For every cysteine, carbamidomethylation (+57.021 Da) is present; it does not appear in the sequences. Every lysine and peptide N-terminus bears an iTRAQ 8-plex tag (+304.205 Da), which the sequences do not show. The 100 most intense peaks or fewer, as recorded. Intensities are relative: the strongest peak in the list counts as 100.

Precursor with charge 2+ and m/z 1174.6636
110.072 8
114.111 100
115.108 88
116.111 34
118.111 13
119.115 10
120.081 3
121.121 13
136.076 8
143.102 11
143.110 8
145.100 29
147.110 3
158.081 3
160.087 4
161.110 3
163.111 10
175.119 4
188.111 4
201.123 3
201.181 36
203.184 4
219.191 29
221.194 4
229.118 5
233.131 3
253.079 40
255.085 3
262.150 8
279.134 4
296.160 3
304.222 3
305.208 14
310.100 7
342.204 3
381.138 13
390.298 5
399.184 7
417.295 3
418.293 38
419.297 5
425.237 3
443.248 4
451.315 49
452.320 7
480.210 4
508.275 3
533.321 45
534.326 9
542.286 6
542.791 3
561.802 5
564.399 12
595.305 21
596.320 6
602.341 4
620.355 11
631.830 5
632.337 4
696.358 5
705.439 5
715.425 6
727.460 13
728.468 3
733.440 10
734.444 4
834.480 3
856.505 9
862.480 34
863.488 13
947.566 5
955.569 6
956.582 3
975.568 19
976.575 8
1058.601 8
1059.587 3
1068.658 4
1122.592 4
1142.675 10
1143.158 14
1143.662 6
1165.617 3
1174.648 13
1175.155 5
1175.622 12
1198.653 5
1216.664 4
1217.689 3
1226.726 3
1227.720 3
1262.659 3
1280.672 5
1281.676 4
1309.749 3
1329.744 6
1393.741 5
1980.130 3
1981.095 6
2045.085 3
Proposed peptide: IDSLEIM[+15.9949]SAIVEYIK, probability 0.99
Formula: C92[13C]14H178N22[15N]2O32S | Error: -1.9 ppm | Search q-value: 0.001 | Species: Penaeus vannamei | Observed mass: 2347.313 Da | Order not shown by the fragments: S8-A9
Interpreted peaks: 114.111 reporter ion, 115.108 reporter ion, 116.111 reporter ion, 118.111 reporter ion, 119.115 reporter ion, 121.121 reporter ion, 136.076 immonium Y, 342.204 internal IVE, 390.298 a1, 418.293 b1, 419.297 b1 iso1, 443.248 internal SLEI, 451.315 y1, 452.320 y1 iso1, 533.321 b2, 534.326 b2 iso1, 564.399 y2, 602.341 b3-H2O, 620.355 b3, 705.439 a4, 715.425 b4-H2O, 727.460 y3, 728.468 y3 iso1, 733.440 b4, 734.444 b4 iso1, 834.480 a5, 856.505 y4, 862.480 b5, 863.488 b5 iso1, 947.566 a6, 955.569 y5, 975.568 b6, 976.575 b6 iso1, 1058.601 b7-CH4SO, 1068.658 y6, 1122.592 b7, 1216.664 b9-CH4SO, 1226.726 y8, 1227.720 y8 iso1, 1262.659 b9-H2O, 1280.672 b9, 1281.676 b9 iso1, 1329.744 b10-CH4SO, 1393.741 b10

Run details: Sample species: Penaeus vannamei. Conditions of this sample: material: hepatopancreas; treatment: white spot syndrome virus infection; time: 12 h post infection. Proteins were cut into peptides with trypsin. The data come from Q Exactive HF.